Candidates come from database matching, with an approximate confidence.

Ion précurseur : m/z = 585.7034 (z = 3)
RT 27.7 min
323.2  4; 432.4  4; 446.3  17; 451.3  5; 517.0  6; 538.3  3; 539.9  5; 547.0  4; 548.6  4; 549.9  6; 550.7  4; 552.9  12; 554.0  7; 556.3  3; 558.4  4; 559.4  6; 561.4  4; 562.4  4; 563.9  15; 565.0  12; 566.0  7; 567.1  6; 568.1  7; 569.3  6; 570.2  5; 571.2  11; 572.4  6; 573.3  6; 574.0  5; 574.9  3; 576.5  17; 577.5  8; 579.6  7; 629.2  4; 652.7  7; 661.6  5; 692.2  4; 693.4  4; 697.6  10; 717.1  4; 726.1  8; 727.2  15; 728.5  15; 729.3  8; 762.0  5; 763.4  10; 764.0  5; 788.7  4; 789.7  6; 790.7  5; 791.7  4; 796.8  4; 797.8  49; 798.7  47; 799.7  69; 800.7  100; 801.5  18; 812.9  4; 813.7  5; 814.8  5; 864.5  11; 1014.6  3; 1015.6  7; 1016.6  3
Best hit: [+304.2071]-GPK[+304.2071]PSTQK[+304.2071]
Estimated probability: 90%
Molecular formula: C60[13C]21H138N14[15N]6O21 | Theoretical neutral mass: 1754.0872 Da | Share of listed intensity explained: 6% | Backbone bonds with an ion: 3 of 7 | Taxon: Homo sapiens
Fragment ions:
451.3  y1+
864.5  y5+
697.6  y7++
446.3  b3++

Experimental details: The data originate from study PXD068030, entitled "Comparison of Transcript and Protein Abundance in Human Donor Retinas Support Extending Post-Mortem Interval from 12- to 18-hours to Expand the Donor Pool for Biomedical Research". Material from Homo sapiens was analysed. Sample conditions: material: retina (macular punch inferior to fovea); mixed in multiplex: post-mortem interval 12 h and 18 h, 7 donors; fraction: high pH fraction 27% acetonitrile. The peptides come from proteins digested with trypsin. Measured on Orbitrap Eclipse (CID). Fragment m/z values are accurate only to about 0.5.